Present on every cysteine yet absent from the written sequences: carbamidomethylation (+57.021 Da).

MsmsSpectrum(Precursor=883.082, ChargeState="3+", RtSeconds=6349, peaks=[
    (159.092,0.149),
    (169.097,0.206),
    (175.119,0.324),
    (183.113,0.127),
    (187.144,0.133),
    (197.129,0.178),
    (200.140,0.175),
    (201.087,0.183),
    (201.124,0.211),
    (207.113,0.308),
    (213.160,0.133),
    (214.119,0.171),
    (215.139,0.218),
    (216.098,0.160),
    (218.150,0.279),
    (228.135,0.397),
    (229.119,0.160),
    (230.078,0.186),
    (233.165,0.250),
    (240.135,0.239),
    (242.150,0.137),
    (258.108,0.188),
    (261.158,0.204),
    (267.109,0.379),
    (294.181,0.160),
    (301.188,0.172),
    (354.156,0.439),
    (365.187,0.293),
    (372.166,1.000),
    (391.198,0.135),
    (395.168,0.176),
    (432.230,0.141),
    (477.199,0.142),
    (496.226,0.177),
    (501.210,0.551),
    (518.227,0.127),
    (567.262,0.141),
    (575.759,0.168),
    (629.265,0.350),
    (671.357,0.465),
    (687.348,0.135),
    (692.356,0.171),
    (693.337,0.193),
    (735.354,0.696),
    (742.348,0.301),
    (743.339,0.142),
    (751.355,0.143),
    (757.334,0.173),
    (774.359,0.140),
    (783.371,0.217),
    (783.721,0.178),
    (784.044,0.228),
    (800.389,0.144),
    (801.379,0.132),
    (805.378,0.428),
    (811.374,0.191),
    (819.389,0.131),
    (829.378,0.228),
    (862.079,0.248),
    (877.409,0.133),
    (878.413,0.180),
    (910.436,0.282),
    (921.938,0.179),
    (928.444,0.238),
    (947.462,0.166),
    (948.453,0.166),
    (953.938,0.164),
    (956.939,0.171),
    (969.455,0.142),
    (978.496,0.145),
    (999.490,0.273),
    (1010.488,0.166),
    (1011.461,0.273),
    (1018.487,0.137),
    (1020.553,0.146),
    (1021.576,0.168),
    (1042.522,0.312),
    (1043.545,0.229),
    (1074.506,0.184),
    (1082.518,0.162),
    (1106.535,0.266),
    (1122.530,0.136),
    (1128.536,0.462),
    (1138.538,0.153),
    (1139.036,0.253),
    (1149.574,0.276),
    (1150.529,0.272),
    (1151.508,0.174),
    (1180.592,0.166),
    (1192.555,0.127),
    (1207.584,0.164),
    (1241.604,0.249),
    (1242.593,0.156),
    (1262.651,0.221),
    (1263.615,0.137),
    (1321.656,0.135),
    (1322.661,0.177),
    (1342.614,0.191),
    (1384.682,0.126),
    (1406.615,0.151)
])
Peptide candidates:
1. AYHEQLSVAEITNSAFEPASMMAK with a sodium ion in place of a proton (+21.982 Da) (unlocalised) | 0.90
Observed mass: 2646.224 Da
Ion assignments:
200.140 y2-18
201.124 y2-17
207.113 a2
218.150 y2
354.156 b3-18
372.166 b3
395.168 int HEQ
501.210 b4
567.262 y5
575.759 b10^2
629.265 b5
735.354 y7
742.348 b6
774.359 b14-18^2
783.371 b14^2
811.374 b7-18
829.378 b7
877.409 parent-17^3
910.436 b8-18
928.444 b8
956.939 b17^2
999.490 b9
1011.461 y9
1082.518 y10
1138.538 y21^2
1139.036 y21^2 13C
1150.529 b10
1151.508 y11-18
1263.615 b11

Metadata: Protein digestion was performed with trypsin. Instrument used: Q Exactive.